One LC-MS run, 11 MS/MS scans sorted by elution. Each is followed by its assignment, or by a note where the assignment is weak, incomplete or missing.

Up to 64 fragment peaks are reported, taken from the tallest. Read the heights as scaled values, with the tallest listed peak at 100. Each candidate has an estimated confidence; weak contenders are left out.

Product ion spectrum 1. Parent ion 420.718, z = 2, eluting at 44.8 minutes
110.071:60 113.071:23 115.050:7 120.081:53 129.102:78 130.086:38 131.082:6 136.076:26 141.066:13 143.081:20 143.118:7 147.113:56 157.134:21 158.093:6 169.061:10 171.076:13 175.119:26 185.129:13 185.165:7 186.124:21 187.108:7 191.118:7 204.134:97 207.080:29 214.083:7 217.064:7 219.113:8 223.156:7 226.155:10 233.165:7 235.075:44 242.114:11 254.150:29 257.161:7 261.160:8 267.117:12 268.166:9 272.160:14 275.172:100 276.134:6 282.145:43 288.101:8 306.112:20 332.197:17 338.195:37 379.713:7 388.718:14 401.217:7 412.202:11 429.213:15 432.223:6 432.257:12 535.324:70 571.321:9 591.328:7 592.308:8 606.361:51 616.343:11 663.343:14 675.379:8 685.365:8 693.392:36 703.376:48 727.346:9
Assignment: M[+15.9949]SAIFAGK (possible); or M[+15.9949]SALFAGK (possible)
The sequence fits with Ile and with Leu.
Marked peaks under the best match: 120.081 (immonium F) | 129.102 (y1-H2O) | 130.086 (y1-NH3) | 147.113 (y1) | 157.134 (internal-AI-CO) | 171.076 (b2-CH4SO) | 185.129 (internal-AI) | 186.124 (y2-H2O) | 187.108 (y2-NH3) | 191.118 (internal-FA-CO) | 204.134 (y2) | 207.080 (a2) | 217.064 (b2-H2O) | 219.113 (internal-FA) | 233.165 (internal-IF-CO) | 235.075 (b2) | 242.114 (b3-CH4SO) | 254.150 (internal-SAI-H2O) | 257.161 (y3-H2O) | 261.160 (internal-IF) | 268.166 (y5^2) | 272.160 (internal-SAI) | 275.172 (y3) | 276.134 (internal-FAG) | 288.101 (b3-H2O) | 306.112 (b3) | 332.197 (internal-AIF) | 338.195 (y7-H2O^2) | 388.718 (prec-CH4SO^2) | 412.202 (prec-NH3^2) | 535.324 (y5) | 606.361 (y6) | 675.379 (y7-H2O) | 693.392 (y7)

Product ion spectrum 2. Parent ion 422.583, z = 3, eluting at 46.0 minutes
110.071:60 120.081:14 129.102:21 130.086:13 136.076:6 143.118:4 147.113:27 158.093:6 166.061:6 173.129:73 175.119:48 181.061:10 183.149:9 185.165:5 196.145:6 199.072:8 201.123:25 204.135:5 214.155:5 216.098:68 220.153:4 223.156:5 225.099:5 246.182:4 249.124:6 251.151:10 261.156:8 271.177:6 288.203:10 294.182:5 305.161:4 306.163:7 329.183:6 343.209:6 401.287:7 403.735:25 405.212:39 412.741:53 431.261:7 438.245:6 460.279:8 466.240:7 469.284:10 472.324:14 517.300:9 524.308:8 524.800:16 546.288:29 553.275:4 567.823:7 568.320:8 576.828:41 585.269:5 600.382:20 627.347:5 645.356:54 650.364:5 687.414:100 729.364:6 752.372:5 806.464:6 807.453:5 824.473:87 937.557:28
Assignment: ISQIHSQAILR (likely); or ISQLHSQAILR (unlikely)
The sequence fits with Ile and with Leu.
Marked peaks under the best match: 110.071 (immonium H) | 158.093 (y1-NH3) | 173.129 (a2) | 175.119 (y1) | 201.123 (b2) | 216.098 (internal-SQ) | 223.156 (internal-IH-CO) | 225.099 (internal-HS) | 251.151 (internal-IH) | 271.177 (y2-NH3) | 288.203 (y2) | 329.183 (b3) | 401.287 (y3) | 403.735 (y7-H2O^2) | 412.741 (y7^2) | 460.279 (y8-H2O^2) | 466.240 (internal-SQIH) | 469.284 (y8^2) | 472.324 (y4) | 524.308 (y9-H2O^2) | 524.800 (y9-NH3^2) | 567.823 (y10-H2O^2) | 568.320 (y10-NH3^2) | 576.828 (y10^2) | 600.382 (y5) | 687.414 (y6) | 806.464 (y7-H2O) | 807.453 (y7-NH3) | 824.473 (y7) | 937.557 (y8)

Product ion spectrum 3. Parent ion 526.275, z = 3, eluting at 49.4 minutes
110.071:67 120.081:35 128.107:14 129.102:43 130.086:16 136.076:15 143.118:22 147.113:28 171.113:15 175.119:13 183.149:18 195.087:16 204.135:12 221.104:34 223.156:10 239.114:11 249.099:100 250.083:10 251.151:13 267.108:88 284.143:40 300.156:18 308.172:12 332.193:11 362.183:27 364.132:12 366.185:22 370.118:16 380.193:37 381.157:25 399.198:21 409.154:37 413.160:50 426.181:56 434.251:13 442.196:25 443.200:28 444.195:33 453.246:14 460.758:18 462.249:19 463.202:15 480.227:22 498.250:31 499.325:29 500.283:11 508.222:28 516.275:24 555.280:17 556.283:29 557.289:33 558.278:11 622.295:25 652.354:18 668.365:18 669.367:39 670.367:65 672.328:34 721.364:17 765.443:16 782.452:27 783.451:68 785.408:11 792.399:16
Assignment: ENHLQVAIDGPAGAGK (likely); or EHNLQVAIDGPAGAGK (unlikely)
These differ by one swap of neighbours.
Marked peaks under the best match: 110.071 (immonium H) | 129.102 (y1-H2O) | 130.086 (y1-NH3) | 147.113 (y1) | 204.135 (y2) | 332.193 (y4) | 453.246 (b8^2) | 500.283 (y6) | 622.295 (b5) | 672.328 (y8) | 721.364 (b6) | 785.408 (y9) | 792.399 (b7)

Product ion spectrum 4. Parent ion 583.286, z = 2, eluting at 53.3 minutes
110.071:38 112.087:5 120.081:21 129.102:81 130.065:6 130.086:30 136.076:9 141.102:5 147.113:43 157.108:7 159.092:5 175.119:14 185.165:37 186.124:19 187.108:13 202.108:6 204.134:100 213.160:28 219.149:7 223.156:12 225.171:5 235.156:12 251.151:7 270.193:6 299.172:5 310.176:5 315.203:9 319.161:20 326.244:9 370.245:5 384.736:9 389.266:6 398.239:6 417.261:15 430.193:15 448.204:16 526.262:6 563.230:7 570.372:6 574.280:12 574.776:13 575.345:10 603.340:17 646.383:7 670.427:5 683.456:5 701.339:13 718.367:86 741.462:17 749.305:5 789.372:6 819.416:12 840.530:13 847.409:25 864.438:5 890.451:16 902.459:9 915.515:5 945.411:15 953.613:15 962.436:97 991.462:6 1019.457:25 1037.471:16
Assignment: RLFWDEDGK (confident)
PTMs: none
Matched intensity: 67%
Protein match: Tryptophan--tRNA ligase (trpS, A0A857DHP7)
Marked peaks: 112.087 (immonium R-NH3) | 120.081 (immonium F) | 129.102 (y1-H2O) | 130.086 (y1-NH3) | 147.113 (y1) | 159.092 (immonium W) | 186.124 (y2-H2O) | 187.108 (y2-NH3) | 204.134 (y2) | 270.193 (b2) | 319.161 (y3) | 389.266 (a3) | 417.261 (b3) | 430.193 (y4-H2O) | 448.204 (y4) | 563.230 (y5) | 574.280 (prec-H2O^2) | 574.776 (prec-NH3^2) | 575.345 (a4) | 603.340 (b4) | 701.339 (b5-NH3) | 718.367 (b5) | 749.305 (y6) | 819.416 (a6) | 847.409 (b6) | 945.411 (b7-NH3) | 962.436 (b7) | 991.462 (a8) | 1019.457 (b8)
Probable co-eluting peptide: VILVANLKPAK (2+), giving 213.160 (b2) | 315.203 (y3) | 326.244 (b3) | 670.427 (y6) | 741.462 (y7) | 840.530 (y8) | 953.613 (y9)

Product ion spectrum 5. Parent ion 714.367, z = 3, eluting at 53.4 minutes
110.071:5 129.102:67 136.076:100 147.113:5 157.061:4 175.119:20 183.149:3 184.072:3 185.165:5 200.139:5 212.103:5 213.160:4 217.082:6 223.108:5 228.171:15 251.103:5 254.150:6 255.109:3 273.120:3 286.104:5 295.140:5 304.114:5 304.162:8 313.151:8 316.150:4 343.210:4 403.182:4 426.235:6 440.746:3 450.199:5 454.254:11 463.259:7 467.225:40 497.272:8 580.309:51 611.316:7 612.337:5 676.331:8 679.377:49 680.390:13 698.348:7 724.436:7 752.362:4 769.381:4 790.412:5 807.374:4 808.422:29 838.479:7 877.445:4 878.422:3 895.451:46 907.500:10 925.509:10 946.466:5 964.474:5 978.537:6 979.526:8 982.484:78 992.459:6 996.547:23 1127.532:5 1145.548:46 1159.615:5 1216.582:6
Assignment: VKPNTLANSAYSSEVIYER (confident)
PTMs: none
Matched intensity: 81%
Protein match: CTP synthase (pyrG, A0A857DP54)
Marked peaks: 136.076 (immonium Y) | 175.119 (y1) | 185.165 (internal-VI-CO) | 212.103 (internal-PN) | 213.160 (internal-VI) | 217.082 (internal-SE) | 223.108 (internal-YS-CO) | 228.171 (b2) | 251.103 (internal-YS) | 255.109 (internal-ANS-H2O) | 273.120 (internal-ANS) | 286.104 (internal-SSE-H2O) | 295.140 (internal-PNT-H2O) | 304.114 (internal-SSE) | 304.162 (y2) | 313.151 (internal-PNT) | 316.150 (internal-SEV) | 403.182 (internal-SSEV) | 426.235 (internal-PNTL) | 450.199 (y3-NH3) | 454.254 (b9-H2O^2) | 463.259 (b9^2) | 467.225 (y3) | 497.272 (internal-PNTLA) | 580.309 (y4) | 611.316 (internal-PNTLAN) | 679.377 (y5) | 724.436 (b7) | 790.412 (y6-H2O) | 808.422 (y6) | 838.479 (b8) | 877.445 (y7-H2O) | 878.422 (y7-NH3) | 895.451 (y7) | 907.500 (b9-H2O) | 925.509 (b9) | 964.474 (y8-H2O) | 978.537 (b10-H2O) | 979.526 (b10-NH3) | 982.484 (y8) | 996.547 (b10) | 1127.532 (y9-H2O) | 1145.548 (y9) | 1159.615 (b11) | 1216.582 (y10)

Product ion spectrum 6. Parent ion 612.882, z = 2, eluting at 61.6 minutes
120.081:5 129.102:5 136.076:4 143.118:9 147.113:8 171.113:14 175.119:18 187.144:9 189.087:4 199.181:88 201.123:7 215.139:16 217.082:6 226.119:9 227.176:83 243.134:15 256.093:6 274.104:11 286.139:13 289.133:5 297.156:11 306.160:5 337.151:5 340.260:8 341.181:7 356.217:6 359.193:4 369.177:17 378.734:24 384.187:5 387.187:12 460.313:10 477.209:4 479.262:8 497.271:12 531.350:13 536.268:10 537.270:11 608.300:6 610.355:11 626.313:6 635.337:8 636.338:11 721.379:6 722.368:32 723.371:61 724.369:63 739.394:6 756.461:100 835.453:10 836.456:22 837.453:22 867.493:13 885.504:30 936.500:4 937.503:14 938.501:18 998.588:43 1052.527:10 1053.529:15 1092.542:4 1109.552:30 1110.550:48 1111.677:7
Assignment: ILIEPQASLIK (confident)
PTMs: none
Matched intensity: 44%
Protein match: ATP-dependent protease ATPase subunit HslU (hslU, A0A857DI80)
Marked peaks: 129.102 (y1-H2O) | 147.113 (y1) | 199.181 (a2) | 227.176 (b2) | 297.156 (internal-PQA) | 340.260 (b3) | 356.217 (internal-LIE) | 378.734 (y7^2) | 384.187 (internal-PQAS) | 460.313 (y4) | 497.271 (internal-PQASL) | 531.350 (y5) | 610.355 (internal-PQASLI) | 756.461 (y7) | 835.453 (b8-NH3) | 867.493 (y8-H2O) | 885.504 (y8) | 998.588 (y9) | 1111.677 (y10)
Probable co-eluting peptide: IGDTISVMVMR (2+), giving 171.113 (b2) | 175.119 (y1) | 286.139 (b3) | 306.160 (y2) | 387.187 (b4) | 536.268 (y4) | 635.337 (y5) | 722.368 (y6) | 936.500 (y8)

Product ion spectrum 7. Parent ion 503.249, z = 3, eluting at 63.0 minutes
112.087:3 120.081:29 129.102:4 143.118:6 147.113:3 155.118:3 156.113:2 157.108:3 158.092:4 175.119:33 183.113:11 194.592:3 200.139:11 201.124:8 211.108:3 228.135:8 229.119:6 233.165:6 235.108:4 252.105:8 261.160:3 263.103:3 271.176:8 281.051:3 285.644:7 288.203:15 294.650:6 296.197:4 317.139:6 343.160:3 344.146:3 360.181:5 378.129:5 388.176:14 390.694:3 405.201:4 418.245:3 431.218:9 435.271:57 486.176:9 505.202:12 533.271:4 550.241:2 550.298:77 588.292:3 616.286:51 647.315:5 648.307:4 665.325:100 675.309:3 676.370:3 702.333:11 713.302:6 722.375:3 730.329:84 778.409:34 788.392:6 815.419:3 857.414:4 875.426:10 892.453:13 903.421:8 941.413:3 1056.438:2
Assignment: RC[+57.0215]ADINLDDFLR (confident)
PTMs: carbamidomethylation on C2
Matched intensity: 85%
Protein match: Serine--tRNA ligase (serS, A0A857DFW0)
Marked peaks: 112.087 (immonium R-NH3) | 120.081 (immonium F) | 157.108 (y1-H2O) | 158.092 (y1-NH3) | 175.119 (y1) | 194.592 (b3^2) | 200.139 (internal-IN-CO) | 201.124 (internal-DI-CO) | 228.135 (internal-IN) | 229.119 (internal-DI) | 233.165 (internal-FL-CO) | 235.108 (internal-DF-CO) | 252.105 (b4^2) | 261.160 (internal-FL) | 263.103 (internal-DF) | 271.176 (y2-NH3) | 288.203 (y2) | 317.139 (b2) | 343.160 (internal-DIN) | 344.146 (internal-LDD) | 360.181 (a3) | 378.129 (internal-DDF) | 388.176 (b3) | 418.245 (y3-NH3) | 435.271 (y3) | 486.176 (b4-NH3) | 533.271 (y4-NH3) | 550.298 (y4) | 588.292 (a5) | 616.286 (b5) | 647.315 (y5-H2O) | 665.325 (y5) | 702.333 (a6) | 713.302 (b6-NH3) | 730.329 (b6) | 778.409 (y6) | 875.426 (y7-NH3) | 892.453 (y7) | 941.413 (b8-NH3) | 1056.438 (b9-NH3)

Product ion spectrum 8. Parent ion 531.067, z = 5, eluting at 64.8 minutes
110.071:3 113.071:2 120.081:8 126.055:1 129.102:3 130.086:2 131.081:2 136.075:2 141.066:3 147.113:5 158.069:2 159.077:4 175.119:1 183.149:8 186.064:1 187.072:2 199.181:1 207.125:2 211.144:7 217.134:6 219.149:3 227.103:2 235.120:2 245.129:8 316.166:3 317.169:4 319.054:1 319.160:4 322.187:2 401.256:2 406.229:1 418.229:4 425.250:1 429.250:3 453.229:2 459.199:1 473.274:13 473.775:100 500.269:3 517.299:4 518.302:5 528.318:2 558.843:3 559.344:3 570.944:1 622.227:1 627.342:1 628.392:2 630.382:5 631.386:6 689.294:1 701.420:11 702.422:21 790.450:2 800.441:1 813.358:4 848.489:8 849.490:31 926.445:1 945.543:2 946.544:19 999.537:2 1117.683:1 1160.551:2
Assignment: GTQADLLIEHYHIPHISTGDMFR (probable)
PTMs: none
Matched intensity: 10%
Protein match: Adenylate kinase (adk, A0A857DFS7)
Marked peaks: 110.071 (immonium H) | 120.081 (immonium F) | 131.081 (a2) | 136.075 (immonium Y) | 141.066 (b2-H2O) | 159.077 (b2) | 175.119 (y1) | 322.187 (y2) | 453.229 (y3) | 570.944 (y14^3) | 813.358 (y7) | 926.445 (y8) | 1160.551 (y10)
Probable co-eluting peptide: IPFALVVGDK (2+), giving 147.113 (y1) | 211.144 (b2) | 319.160 (y3) | 418.229 (y4) | 429.250 (b4) | 517.299 (y5) | 630.382 (y6) | 701.420 (y7) | 848.489 (y8) | 945.543 (y9)

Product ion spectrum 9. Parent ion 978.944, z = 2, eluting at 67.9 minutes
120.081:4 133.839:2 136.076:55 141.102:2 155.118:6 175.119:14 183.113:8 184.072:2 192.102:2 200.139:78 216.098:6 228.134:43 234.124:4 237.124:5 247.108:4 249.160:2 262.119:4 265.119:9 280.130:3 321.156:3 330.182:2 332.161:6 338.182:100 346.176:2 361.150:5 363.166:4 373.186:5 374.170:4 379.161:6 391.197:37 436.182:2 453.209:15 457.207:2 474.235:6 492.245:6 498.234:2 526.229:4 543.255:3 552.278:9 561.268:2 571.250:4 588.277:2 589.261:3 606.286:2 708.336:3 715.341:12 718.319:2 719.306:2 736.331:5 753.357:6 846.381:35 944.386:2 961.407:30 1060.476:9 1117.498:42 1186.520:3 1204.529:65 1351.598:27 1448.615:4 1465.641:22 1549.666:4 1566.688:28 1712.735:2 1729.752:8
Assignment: NLYTNFSGVDMYVDYR (confident)
PTMs: none
Matched intensity: 93%
Protein match: Putative beta-lysine N-acetyltransferase (ablB, A0A857DGP5)
Marked peaks: 120.081 (immonium F) | 136.076 (immonium Y) | 175.119 (y1) | 200.139 (a2) | 216.098 (internal-TN) | 228.134 (b2) | 234.124 (internal-NF-CO) | 237.124 (internal-YT-CO) | 247.108 (internal-YT-H2O) | 262.119 (internal-NF) | 265.119 (internal-YT) | 321.156 (y2-NH3) | 338.182 (y2) | 361.150 (internal-YTN-H2O) | 363.166 (internal-TNF) | 373.186 (b3-H2O) | 374.170 (b3-NH3) | 379.161 (internal-YTN) | 391.197 (b3) | 436.182 (y3-NH3) | 453.209 (y3) | 474.235 (b4-H2O) | 492.245 (b4) | 526.229 (internal-YTNF) | 552.278 (y4) | 588.277 (b5-H2O) | 589.261 (b5-NH3) | 606.286 (b5) | 715.341 (y5) | 736.331 (b6-NH3) | 753.357 (b6) | 846.381 (y6) | 944.386 (y7-NH3) | 961.407 (y7) | 1060.476 (y8) | 1117.498 (y9) | 1186.520 (y10-H2O) | 1204.529 (y10) | 1351.598 (y11) | 1448.615 (y12-NH3) | 1465.641 (y12) | 1549.666 (y13-NH3) | 1566.688 (y13) | 1712.735 (y14-NH3) | 1729.752 (y14)

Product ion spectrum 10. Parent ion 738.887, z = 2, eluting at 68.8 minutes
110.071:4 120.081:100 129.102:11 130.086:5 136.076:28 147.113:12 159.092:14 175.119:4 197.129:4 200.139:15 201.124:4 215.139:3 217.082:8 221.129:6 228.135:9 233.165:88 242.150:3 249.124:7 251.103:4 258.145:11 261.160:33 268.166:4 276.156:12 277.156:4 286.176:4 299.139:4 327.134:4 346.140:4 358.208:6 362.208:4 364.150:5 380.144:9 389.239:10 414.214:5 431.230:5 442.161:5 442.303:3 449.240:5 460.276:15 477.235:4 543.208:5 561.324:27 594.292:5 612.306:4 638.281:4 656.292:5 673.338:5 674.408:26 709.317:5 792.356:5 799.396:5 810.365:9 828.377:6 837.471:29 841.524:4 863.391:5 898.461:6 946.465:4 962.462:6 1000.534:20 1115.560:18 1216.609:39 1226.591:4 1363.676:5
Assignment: LFTDYYLTAIEK (confident)
PTMs: none
Matched intensity: 79%
Protein match: DNA mismatch repair protein MutS (mutS, A0A857DK24)
Marked peaks: 120.081 (immonium F) | 129.102 (y1-H2O) | 130.086 (y1-NH3) | 136.076 (immonium Y) | 147.113 (y1) | 197.129 (internal-LT-H2O) | 215.139 (internal-LT) | 217.082 (internal-TD) | 221.129 (internal-FT-CO) | 233.165 (a2) | 249.124 (internal-FT) | 258.145 (y2-H2O) | 261.160 (b2) | 268.166 (internal-LTA-H2O) | 276.156 (y2) | 277.156 (internal-YL) | 286.176 (internal-LTA) | 299.139 (internal-YY-CO) | 327.134 (internal-YY) | 346.140 (internal-FTD-H2O) | 362.208 (b3) | 364.150 (internal-FTD) | 380.144 (internal-TDY) | 389.239 (y3) | 442.161 (internal-DYY) | 449.240 (a4) | 460.276 (y4) | 477.235 (b4) | 543.208 (internal-TDYY) | 561.324 (y5) | 673.338 (y11-H2O^2) | 674.408 (y6) | 837.471 (y7) | 1000.534 (y8) | 1115.560 (y9) | 1216.609 (y10) | 1363.676 (y11)

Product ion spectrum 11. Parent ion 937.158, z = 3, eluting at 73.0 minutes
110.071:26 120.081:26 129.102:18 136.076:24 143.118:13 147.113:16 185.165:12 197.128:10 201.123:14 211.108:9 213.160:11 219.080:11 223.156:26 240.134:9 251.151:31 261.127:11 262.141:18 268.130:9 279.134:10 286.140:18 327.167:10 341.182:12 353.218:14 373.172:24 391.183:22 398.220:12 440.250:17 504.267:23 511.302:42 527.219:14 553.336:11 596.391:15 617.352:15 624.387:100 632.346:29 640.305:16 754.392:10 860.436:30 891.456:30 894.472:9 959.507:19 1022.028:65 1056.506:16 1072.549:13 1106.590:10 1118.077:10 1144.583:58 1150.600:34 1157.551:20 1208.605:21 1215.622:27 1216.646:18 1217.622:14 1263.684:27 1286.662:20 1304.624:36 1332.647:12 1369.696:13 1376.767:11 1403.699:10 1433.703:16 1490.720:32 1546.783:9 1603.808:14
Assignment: HIFLLPNNSNIIM[+15.9949]AAGQVNELIEDK (confident)
PTMs: oxidation on M13
Matched intensity: 58%
Protein match: DAK2 domain-containing protein (GQ588_05500, A0A857DFT1)
Marked peaks: 110.071 (immonium H) | 120.081 (immonium F) | 129.102 (y1-H2O) | 147.113 (y1) | 219.080 (internal-M[+15.9949]A) | 223.156 (a2) | 251.151 (b2) | 261.127 (internal-IM[+15.9949]) | 262.141 (y2) | 373.172 (y3-H2O) | 391.183 (y3) | 398.220 (b3) | 504.267 (y4) | 511.302 (b4) | 527.219 (internal-PNNSN) | 596.391 (a5) | 617.352 (y5) | 624.387 (b5) | 632.346 (b11^2) | 640.305 (internal-PNNSNI) | 860.436 (y7) | 959.507 (y8) | 1144.583 (y10) | 1150.600 (b10) | 1215.622 (y11) | 1263.684 (b11) | 1286.662 (y12) | 1369.696 (y13-CH4SO) | 1376.767 (b12) | 1433.703 (y13) | 1546.783 (y14)

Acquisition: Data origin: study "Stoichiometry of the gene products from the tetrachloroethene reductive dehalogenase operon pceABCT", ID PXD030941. The sample analysed here came from Dehalobacter restrictus. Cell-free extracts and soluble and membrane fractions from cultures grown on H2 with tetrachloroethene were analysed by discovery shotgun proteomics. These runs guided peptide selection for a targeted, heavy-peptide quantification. Digestion protease: trypsin. Instrument: Orbitrap Exploris 480; fragmentation: HCD.